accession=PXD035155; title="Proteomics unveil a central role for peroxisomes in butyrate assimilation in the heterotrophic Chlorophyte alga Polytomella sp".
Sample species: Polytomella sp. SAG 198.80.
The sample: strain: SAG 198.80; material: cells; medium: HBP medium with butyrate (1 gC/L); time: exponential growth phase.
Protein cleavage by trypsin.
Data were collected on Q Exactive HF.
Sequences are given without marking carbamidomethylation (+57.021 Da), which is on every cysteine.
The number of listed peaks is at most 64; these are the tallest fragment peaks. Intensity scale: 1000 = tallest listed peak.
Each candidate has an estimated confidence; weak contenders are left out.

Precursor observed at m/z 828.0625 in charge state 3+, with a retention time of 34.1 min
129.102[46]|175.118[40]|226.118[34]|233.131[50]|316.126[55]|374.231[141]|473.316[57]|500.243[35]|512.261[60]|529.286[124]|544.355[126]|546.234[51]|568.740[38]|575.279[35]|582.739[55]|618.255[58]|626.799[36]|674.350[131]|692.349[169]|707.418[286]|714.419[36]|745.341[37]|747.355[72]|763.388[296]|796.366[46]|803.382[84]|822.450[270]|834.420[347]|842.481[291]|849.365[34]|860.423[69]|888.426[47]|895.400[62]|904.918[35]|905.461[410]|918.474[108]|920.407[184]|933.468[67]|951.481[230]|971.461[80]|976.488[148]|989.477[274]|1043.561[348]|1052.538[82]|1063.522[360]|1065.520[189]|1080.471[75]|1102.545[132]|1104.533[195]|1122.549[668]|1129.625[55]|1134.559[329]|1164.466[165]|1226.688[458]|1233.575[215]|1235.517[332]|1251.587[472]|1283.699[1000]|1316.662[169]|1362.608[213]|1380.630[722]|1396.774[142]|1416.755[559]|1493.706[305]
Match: DKSIMVWEIEEGNEDYAVAKR
Probability correct: 90%
Modified residues: none; Elemental formula: C108H168N28O37S; Precursor mass error: -7.6 ppm; Bonds covered: 14 of 20; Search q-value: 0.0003; From protein: Guanine nucleotide-binding protein subunit beta-like protein (PPAR00522_LOCUS1000, A0A7S0UK89); Protein positions: 38-58; Measured neutral mass: 2481.166 Da; Residues the ladder does not order: D1-M5, V18-K20
Assigned peaks:
175.118: y1
226.118: b2-H2O
316.126: int(WE)
473.316: y4
544.355: y5
546.234: int(MVWE)
575.279: b5
674.350: b6
707.418: y6
747.355: y13++
803.382: y14-NH3++
822.450: y7
860.423: b7
904.918: y15++
933.468: y8-H2O
951.481: y8
971.461: b8-H2O
989.477: b8
1065.520: y9
1102.545: b9
1104.533: y10-H2O
1122.549: y10
1233.575: y11-H2O
1251.587: y11
1362.608: y12-H2O
1380.630: y12
1493.706: y13